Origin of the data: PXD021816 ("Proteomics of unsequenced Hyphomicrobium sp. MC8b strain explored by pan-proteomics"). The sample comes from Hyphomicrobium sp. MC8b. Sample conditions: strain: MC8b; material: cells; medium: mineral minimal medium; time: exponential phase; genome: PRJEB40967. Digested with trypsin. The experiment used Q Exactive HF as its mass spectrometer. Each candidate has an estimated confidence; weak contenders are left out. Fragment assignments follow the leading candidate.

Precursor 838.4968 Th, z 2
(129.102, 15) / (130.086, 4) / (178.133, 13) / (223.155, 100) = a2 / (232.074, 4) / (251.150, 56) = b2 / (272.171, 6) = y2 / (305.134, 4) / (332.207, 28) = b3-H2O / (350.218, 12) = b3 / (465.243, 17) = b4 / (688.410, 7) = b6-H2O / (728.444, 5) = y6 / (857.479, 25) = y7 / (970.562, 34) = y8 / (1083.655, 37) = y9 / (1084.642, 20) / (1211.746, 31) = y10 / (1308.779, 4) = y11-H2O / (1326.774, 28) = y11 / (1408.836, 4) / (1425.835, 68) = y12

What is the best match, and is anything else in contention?
HIVDKLIETINKPR, probability 99%